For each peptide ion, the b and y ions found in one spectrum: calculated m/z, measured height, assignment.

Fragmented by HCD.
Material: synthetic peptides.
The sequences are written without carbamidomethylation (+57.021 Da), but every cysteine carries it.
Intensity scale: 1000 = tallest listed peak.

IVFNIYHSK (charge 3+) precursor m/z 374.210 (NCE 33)
147.113:530 "y(1)"
213.160:320 "b(2)"
234.145:430 "y(2)"
371.204:1000 "y(3)"
534.267:650 "y(4)"
647.351:450 "y(5)"
761.394:810 "y(6)"
908.462:220 "y(7)"

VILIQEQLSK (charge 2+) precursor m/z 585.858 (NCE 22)
147.113:40 "y(1)"
213.160:660 "b(2)"
234.145:90 "y(2)"
326.244:360 "b(3)"
347.229:40 "y(3)"
366.698:10 "y(6)(2+)"
423.240:30 "y(7)(2+)"
439.328:100 "b(4)"
475.287:40 "y(4)"
479.782:340 "y(8)(2+)"
536.324:70 "y(9)(2+)"
567.386:30 "b(5)"
604.330:140 "y(5)"
696.429:110 "b(6)"
732.389:480 "y(6)"
824.488:80 "b(7)"
845.473:460 "y(7)"
937.572:40 "b(8)"
958.557:1000 "y(8)"
1024.604:20 "b(9)"
1071.641:30 "y(9)"

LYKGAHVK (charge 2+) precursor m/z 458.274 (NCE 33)
147.113:800 "y(1)"
246.181:170 "y(2)"
320.200:220 "y(6)(2+)"
383.240:170 "y(3)"
401.732:190 "y(7)(2+)"
511.299:800 "y(5)"
639.394:1000 "y(6)"
802.457:320 "y(7)"

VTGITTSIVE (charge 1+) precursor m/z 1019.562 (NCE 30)
148.060:149 "y(1)"
201.123:809 "b(2)"
247.129:702 "y(2)"
258.145:617 "b(3)"
371.229:1000 "b(4)"
472.277:724 "b(5)"
548.293:149 "y(5)"
573.324:596 "b(6)"
649.340:149 "y(6)"
660.356:724 "b(7)"
773.440:553 "b(8)"

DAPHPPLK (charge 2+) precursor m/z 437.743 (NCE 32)
147.113:150 "y(1)"
187.071:80 "b(2)"
260.197:30 "y(2)"
284.124:20 "b(3)"
296.184:100 "y(5)(2+)"
344.711:250 "y(6)(2+)"
357.250:90 "y(3)"
380.229:40 "y(7)(2+)"
421.183:100 "b(4)"
454.302:1000 "y(4)"
518.236:40 "b(5)"
591.361:80 "y(5)"
615.289:10 "b(6)"
688.414:170 "y(6)"
728.373:40 "b(7)"